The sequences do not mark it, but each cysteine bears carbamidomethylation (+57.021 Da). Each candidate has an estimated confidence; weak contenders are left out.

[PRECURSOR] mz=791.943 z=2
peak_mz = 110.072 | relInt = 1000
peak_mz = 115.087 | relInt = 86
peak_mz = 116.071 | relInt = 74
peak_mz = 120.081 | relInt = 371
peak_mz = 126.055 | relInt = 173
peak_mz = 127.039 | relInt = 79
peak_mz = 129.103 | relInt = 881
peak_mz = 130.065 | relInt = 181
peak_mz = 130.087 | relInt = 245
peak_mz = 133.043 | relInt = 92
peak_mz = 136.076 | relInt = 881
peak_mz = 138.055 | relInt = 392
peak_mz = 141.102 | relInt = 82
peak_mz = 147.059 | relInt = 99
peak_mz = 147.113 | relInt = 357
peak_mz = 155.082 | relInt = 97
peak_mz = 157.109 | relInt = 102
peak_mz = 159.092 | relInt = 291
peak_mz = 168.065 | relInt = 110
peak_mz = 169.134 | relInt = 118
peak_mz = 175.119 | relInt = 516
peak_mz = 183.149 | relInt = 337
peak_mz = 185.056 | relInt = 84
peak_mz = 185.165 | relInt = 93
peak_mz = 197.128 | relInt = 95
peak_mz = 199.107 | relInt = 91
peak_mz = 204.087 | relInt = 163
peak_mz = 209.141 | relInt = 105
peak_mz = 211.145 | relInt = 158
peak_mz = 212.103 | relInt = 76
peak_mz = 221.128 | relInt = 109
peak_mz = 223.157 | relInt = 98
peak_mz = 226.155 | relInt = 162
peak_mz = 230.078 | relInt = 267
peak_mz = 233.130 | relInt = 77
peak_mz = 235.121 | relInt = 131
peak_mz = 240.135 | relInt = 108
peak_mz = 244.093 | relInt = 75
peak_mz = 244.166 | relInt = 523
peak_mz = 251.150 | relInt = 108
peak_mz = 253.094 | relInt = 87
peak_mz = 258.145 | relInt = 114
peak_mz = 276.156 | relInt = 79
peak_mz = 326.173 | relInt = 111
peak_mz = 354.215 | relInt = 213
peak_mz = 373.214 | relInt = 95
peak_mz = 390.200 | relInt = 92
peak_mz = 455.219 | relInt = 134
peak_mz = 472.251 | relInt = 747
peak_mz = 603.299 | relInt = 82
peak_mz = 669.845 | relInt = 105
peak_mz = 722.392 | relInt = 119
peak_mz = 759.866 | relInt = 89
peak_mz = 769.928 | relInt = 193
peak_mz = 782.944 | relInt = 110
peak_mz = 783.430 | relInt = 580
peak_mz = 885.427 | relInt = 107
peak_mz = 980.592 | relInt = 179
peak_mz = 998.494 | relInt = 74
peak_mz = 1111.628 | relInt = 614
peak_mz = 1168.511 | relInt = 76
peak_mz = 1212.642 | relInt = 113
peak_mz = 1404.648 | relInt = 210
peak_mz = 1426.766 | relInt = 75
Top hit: RLSDMPANLLTPVR (0.99)
Modified residues: none
Formula: C68H119N21O20S
Bonds covered: 6 of 13
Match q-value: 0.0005
Annotated peaks: 175.119 -> y1 | 980.592 -> y9 | 1111.628 -> y10 | 1426.766 -> y13 | 472.251 -> b4 | 603.299 -> b5 | 885.427 -> b8 | 1212.642 -> b11 | 157.109 -> y1-H2O | 354.215 -> y3-NH3 | 455.219 -> b4-NH3 | 782.944 -> precursor-H2O 2+ | 783.430 -> precursor-NH3 2+

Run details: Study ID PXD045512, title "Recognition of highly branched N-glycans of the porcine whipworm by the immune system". Source organism: Trichuris suis. Protease: trypsin. Note that the instrument was Q Exactive.